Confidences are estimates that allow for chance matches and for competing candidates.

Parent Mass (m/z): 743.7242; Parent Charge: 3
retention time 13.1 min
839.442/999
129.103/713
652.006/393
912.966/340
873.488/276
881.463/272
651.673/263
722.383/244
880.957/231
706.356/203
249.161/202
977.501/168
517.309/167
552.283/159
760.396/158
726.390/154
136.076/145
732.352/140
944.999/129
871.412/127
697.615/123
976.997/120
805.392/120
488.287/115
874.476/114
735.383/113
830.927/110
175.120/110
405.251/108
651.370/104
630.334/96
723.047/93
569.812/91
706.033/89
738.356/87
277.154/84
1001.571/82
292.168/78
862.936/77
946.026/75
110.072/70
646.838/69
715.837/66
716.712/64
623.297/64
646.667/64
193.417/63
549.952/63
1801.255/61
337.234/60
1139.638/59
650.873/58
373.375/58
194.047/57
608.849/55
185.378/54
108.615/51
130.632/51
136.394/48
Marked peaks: 839.442 (y14++); 652.006 (y16+++ isotope); 912.966 (y15++); 873.488 (y7+); 881.463 (y15-CH4SO++ isotope); 651.673 (y16+++); 722.383 (prec-CH4SO+++); 880.957 (y15-CH4SO++); 249.161 (a2+); 977.501 (y16++ isotope); 517.309 (y4+); 552.283 (b4+); 760.396 (y6+); 726.390 (y12++); 136.076 (Y immonium); 944.999 (y16-CH4SO++); 976.997 (y16++); 488.287 (b4-CH4SO+); 735.383 (b12++); 830.927 (y14-NH3++); 175.120 (y1+); 405.251 (b3+); 569.812 (y9++); 277.154 (b2+); 1001.571 (y8+); 292.168 (int YK); 110.072 (H immonium)
Best match: LYKM(+15.99)PENAQHKLQDTLQR
Posterior probability: 99%
Modifications: oxidation on M4 | Molecular formula: C96H157N29O30S | Explained intensity: 63% | Bonds covered: 10 of 17 | Measured neutral mass: 2228.151 Da | Order not shown by the fragments: L1-Y2, P5-E6, N7-Q9, Q13-D14, T15-Q17

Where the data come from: Sample from Acididesulfobacillus acetoxydans. Cells sonicated, proteins reduced, alkylated, captured by protein aggregation capture, trypsin digested, C8 cleanup; nanoLC EASY-nLC1000 C18 50 min gradient, Orbitrap Exploris 480 DDA, MaxQuant LFQ. Experimental condition: strain: DSM 29876; material: cells; medium: anoxic basal medium with glycerol and yeast extract; time: mid-exponential phase; treatment: nitrate as electron acceptor (20 mM nitrate). Digestion of the proteins employed trypsin. Instrument used: Orbitrap Exploris 480. Fragmentation used: HCD.